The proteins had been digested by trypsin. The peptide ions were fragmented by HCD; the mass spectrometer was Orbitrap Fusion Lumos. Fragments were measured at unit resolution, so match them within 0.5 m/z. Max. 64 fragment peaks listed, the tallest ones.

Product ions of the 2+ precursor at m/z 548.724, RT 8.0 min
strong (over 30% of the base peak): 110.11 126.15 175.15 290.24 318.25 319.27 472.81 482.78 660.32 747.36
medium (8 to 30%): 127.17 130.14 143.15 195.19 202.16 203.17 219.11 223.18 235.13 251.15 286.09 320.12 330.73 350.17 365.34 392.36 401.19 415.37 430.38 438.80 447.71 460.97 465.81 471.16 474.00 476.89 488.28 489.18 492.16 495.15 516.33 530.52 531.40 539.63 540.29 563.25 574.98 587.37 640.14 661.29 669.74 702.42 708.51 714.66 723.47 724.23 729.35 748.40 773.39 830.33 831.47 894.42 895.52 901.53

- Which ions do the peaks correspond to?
  y2 +DR 290.24, y4 +SD 492.16, y5 +A 563.25, y6 +P 660.32, y6(2+) 330.73, y7 +S 747.36, y8 +M[Oxidation] 894.42, y8(2+) 447.71, b2 +MA 203.17, b3 +M[Oxidation] 350.17, y7-18 729.35, b5-18 516.33, y1 or a2 175.15, y6 iso1 661.29, y7 iso1 748.40, y8 iso1 895.52

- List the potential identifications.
  MAM[Oxidation]SPASDDR [almost certain]

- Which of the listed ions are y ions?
  y2, y4, y5, y6, y7 and y8.